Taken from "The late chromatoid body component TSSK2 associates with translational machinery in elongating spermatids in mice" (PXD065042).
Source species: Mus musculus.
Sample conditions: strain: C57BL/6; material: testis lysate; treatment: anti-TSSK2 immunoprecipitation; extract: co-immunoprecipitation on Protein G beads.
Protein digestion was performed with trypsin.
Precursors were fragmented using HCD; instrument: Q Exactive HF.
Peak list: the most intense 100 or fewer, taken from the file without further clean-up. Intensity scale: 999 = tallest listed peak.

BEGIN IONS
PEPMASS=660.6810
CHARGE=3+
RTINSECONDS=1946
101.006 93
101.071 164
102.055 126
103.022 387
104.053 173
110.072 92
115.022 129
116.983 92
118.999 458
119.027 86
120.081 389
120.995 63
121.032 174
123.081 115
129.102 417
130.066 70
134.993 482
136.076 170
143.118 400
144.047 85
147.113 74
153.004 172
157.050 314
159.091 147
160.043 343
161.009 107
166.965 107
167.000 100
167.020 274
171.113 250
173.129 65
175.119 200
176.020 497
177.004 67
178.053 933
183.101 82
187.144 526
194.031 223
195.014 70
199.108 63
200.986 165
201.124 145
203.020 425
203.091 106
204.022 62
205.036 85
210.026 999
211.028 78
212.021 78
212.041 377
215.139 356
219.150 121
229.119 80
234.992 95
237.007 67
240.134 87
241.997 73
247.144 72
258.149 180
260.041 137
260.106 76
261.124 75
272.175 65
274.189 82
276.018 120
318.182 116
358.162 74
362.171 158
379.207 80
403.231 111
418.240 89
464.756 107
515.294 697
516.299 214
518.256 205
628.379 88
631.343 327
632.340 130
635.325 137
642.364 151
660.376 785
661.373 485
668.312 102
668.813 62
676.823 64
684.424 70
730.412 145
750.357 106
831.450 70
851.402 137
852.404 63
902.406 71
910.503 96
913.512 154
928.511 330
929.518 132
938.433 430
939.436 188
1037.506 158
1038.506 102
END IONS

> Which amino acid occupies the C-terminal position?
Residue: arginine (R).

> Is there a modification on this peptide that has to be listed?
No, nothing to report.

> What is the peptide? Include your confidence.
TLVSLGLMQVSTDQQGFR
Match probability: 99%

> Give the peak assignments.
* 175.12 = y1
* 379.21 = y3
* 635.33 = y5
* 750.36 = y6
* 851.40 = y7
* 938.43 = y8
* 1037.51 = y9
* 215.14 = b2
* 684.42 = b7
* 187.14 = a2
* 101.07 = immonium Q
* 104.05 = immonium M
* 120.08 = immonium F
* 852.40 = y7 M+1
* 939.44 = y8 M+1
* 1038.51 = y9 M+1